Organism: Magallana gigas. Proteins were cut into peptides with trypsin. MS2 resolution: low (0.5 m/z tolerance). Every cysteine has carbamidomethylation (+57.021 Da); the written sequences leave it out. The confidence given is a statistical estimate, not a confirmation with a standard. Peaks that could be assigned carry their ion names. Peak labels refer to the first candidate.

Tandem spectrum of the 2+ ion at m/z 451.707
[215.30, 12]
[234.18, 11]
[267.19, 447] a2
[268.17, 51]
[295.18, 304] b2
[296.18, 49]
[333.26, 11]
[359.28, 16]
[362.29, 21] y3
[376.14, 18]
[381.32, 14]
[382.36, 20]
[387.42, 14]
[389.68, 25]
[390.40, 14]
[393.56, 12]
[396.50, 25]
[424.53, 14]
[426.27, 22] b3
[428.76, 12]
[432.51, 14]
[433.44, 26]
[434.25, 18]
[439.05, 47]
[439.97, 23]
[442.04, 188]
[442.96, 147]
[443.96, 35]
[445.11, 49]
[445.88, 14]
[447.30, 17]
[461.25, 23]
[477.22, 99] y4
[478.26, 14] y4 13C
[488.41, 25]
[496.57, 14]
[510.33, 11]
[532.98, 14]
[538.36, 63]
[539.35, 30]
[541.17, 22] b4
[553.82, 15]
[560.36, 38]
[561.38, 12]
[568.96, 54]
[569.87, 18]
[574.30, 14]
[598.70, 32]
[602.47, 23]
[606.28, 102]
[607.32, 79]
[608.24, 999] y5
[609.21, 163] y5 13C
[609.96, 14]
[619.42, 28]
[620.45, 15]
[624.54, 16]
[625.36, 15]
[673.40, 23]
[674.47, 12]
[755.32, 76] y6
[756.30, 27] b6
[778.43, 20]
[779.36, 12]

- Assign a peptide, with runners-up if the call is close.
  FFMDQSK [99%]

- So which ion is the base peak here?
  Identity of m/z 608.24: y5 - the last 5 residues (MDQSK), charge 1+.